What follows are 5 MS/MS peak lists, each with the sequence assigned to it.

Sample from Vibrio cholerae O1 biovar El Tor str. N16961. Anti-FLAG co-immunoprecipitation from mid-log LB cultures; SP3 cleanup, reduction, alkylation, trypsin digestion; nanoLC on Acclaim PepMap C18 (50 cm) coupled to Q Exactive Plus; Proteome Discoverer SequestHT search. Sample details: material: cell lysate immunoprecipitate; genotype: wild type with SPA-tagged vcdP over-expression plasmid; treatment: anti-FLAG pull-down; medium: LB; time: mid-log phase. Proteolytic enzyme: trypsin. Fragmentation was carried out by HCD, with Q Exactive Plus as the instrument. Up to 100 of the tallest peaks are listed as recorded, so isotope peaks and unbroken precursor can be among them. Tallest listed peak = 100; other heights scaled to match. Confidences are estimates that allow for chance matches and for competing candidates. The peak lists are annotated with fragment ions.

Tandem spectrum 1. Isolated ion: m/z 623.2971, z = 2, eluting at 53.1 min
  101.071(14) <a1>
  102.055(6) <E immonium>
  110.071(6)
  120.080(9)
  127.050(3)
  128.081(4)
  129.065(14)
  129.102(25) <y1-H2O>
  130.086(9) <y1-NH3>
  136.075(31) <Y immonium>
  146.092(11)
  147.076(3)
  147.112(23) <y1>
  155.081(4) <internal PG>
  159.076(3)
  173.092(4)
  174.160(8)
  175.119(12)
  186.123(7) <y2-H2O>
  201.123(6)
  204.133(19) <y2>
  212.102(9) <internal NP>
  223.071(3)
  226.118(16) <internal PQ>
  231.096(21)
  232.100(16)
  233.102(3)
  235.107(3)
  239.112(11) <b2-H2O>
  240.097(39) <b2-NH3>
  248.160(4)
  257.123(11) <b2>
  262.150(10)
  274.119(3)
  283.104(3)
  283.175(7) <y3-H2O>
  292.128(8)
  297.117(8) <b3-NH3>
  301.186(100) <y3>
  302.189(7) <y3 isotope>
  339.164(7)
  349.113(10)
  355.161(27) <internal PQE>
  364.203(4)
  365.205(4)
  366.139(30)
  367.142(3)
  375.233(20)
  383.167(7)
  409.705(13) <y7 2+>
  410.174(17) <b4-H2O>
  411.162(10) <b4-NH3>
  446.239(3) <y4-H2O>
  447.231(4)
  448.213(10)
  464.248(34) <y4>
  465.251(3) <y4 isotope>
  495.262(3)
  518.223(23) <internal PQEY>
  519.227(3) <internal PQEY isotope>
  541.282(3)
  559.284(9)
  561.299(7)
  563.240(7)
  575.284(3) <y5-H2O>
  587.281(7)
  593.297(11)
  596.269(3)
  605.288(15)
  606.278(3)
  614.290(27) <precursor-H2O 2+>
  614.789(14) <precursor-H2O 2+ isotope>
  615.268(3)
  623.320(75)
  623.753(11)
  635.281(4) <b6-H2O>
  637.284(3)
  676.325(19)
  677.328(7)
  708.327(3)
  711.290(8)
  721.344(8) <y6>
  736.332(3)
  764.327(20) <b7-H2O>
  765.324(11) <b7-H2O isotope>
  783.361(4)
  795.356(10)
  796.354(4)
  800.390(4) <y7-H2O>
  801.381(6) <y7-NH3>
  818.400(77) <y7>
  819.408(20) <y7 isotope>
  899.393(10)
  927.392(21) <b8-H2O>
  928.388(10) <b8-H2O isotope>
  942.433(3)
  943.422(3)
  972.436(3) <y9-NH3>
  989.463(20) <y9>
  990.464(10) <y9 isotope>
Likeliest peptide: QQGNPQEYPGK
Chance of being right: 99%

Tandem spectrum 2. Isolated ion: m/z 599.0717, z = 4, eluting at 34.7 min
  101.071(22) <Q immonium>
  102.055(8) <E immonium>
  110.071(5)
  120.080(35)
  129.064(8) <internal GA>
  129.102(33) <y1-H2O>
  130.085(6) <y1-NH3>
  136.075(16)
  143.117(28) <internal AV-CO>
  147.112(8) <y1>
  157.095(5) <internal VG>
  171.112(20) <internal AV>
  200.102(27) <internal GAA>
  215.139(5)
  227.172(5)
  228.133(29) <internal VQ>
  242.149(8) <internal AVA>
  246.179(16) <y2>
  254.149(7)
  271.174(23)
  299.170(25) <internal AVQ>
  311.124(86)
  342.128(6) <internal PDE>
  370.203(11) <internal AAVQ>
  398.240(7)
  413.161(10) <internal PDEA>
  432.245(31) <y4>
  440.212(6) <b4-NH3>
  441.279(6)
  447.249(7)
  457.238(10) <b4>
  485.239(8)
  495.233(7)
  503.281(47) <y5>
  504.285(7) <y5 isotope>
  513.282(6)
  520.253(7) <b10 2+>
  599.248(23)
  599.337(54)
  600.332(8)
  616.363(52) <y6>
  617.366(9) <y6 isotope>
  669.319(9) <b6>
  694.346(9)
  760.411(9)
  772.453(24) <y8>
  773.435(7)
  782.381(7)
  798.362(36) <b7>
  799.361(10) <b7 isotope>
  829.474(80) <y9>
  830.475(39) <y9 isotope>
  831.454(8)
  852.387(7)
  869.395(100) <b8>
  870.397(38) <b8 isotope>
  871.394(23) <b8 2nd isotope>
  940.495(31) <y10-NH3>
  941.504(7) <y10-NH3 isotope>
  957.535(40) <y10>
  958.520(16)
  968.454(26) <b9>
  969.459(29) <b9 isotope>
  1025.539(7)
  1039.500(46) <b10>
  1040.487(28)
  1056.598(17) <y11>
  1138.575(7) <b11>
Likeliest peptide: KDVNPDEAVAVGAAVQGGVLAGEVK
Chance of being right: 99%

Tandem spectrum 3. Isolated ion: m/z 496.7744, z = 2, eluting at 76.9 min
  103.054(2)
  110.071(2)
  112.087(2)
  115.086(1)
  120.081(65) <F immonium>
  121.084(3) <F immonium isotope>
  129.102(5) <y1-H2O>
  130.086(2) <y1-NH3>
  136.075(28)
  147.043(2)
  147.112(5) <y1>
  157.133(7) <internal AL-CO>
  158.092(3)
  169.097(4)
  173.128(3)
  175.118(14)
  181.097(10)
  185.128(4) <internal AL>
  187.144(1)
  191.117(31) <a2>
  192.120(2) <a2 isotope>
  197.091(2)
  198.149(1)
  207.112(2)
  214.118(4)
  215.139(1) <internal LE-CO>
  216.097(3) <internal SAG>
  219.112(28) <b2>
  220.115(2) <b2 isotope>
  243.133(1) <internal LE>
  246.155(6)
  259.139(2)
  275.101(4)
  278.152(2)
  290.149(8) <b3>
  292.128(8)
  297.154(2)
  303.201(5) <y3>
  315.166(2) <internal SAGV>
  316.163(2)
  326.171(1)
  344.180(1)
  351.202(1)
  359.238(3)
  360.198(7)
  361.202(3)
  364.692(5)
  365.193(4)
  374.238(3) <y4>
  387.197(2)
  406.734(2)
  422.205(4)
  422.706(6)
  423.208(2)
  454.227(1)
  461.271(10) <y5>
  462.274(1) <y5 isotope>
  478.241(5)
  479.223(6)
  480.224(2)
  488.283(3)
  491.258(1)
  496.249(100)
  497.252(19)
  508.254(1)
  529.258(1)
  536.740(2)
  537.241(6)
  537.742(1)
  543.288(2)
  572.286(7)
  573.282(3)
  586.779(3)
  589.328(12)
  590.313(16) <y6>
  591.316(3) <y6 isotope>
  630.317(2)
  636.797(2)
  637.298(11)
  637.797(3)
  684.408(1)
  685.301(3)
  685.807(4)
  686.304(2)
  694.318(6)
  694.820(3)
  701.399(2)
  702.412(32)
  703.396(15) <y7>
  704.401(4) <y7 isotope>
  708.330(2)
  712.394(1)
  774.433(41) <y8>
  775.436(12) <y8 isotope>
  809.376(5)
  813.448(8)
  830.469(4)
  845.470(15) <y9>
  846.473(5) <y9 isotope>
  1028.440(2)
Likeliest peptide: FAALESAGVK
Chance of being right: 99%

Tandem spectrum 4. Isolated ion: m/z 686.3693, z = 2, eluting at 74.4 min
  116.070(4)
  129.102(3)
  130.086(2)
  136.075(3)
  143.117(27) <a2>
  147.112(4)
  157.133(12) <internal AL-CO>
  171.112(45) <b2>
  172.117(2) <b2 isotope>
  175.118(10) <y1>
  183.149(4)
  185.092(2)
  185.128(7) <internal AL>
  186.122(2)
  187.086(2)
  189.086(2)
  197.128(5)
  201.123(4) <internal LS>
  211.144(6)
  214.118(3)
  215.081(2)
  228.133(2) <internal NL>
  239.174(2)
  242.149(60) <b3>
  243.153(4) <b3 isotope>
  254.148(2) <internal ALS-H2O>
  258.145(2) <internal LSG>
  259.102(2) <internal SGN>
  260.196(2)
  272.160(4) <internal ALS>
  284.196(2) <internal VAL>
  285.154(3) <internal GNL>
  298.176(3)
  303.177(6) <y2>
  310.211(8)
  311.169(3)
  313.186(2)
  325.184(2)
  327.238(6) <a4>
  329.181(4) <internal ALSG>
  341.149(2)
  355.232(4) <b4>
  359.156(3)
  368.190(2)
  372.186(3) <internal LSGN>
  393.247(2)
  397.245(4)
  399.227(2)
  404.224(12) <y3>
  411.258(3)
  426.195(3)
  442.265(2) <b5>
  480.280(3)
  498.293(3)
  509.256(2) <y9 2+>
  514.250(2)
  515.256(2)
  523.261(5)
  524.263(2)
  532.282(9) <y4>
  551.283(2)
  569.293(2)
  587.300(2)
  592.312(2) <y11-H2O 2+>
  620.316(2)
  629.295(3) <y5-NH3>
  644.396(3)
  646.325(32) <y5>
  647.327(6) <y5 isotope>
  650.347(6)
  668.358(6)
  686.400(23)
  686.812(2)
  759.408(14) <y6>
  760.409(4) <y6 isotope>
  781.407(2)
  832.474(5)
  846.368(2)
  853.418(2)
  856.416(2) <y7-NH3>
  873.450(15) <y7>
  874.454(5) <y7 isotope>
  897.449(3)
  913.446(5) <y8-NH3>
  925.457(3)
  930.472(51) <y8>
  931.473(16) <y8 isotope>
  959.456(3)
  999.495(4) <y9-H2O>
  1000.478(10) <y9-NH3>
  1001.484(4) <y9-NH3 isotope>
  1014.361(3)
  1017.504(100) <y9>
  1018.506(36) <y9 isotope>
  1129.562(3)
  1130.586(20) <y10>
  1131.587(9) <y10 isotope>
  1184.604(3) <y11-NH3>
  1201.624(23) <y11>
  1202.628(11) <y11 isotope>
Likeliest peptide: AVALSGNLNQTQR
Chance of being right: 99%

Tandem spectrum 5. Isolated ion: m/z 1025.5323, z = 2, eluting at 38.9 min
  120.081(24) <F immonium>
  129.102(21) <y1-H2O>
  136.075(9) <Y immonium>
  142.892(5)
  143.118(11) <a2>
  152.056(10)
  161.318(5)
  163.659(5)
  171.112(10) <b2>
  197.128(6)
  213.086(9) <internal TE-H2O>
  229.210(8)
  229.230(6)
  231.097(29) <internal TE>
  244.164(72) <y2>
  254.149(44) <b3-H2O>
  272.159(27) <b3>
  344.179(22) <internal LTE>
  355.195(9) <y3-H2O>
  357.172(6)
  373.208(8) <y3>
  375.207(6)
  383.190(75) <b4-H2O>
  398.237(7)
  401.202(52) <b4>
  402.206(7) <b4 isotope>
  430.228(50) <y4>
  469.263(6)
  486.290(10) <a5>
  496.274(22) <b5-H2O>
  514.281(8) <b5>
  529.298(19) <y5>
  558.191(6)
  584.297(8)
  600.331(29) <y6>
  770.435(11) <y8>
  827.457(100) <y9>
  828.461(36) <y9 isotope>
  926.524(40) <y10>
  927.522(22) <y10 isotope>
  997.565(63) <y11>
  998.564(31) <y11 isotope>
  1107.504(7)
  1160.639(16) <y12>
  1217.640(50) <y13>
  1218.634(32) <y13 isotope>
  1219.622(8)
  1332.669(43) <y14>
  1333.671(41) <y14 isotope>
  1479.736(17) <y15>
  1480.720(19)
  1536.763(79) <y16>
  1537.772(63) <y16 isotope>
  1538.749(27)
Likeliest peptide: GLTEIGFDGYAVGGLAVGEPK
Chance of being right: 99%